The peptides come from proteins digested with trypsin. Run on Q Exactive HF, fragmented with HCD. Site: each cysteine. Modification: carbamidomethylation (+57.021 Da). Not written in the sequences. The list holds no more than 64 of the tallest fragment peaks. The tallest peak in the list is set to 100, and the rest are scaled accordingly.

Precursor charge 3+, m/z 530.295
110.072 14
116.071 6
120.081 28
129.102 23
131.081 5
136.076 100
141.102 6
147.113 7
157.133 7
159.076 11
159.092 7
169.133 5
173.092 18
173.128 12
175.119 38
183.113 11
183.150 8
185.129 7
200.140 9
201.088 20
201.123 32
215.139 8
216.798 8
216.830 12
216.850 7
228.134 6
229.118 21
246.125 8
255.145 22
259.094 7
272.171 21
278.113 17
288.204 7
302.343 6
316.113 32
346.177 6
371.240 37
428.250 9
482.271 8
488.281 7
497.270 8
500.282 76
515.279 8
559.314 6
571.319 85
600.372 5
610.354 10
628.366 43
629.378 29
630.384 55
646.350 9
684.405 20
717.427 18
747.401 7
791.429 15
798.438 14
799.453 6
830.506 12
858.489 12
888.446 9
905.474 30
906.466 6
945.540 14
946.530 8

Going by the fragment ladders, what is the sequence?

Precursor m/z 530.295 at 3+ works out to 1587.863 Da neutral mass.

y-ion series, C-terminus onward, starting at 19.018 (water plus a proton):
y1 175.119: +156.101 = R
y2 272.171: +97.052 = P
y3 371.240: +99.069 = V
y4 500.282: +129.042 = E
y5 571.319: +71.037 = A
y6 684.405: +113.086 = L/I
From: last y ion; to: whole peptide (MH+); difference: 904.47 = a gap that this step does not resolve

b series, N-terminal residue first, counted from a proton (1.007):
b2 200.140: +199.133 = a gap that could be A + K
b4 428.250: +228.110 = a gap that could be D + L/I, or E + V, or M + P
b5 515.279: +87.029 = S
b6 628.366: +113.087 = L/I
b7 791.429: +163.063 = Y
b8 905.474: +114.045 = N

That gives {199.133}{228.110}SLYNLAEVPR; these steps do not settle the rest. Any L could be I.

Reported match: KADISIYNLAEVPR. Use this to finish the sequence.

The gap of 199.133 is KA, calculated 199.132.
The gap of 228.110 is DI, calculated 228.111.
Peptide mass: 1587.862 Da (calculated).

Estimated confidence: very strong, 99%
Fragment annotation:
175.119 y1
272.171 y2
371.240 y3
500.282 y4
571.319 y5
684.405 y6
200.140 b2
428.250 b4
515.279 b5
628.366 b6
791.429 b7
905.474 b8
255.145 y2-NH3
482.271 y4-H2O
183.113 b2-NH3
497.270 b5-H2O
610.354 b6-H2O
888.446 b8-NH3
600.372 a6
157.133 internal LA-CO
173.092 internal AE-CO
173.128 internal IS-CO
185.129 internal LA
201.088 internal AE
201.123 internal IS
228.134 internal NL
229.118 internal DI
278.113 internal YN
136.076 imm(Y)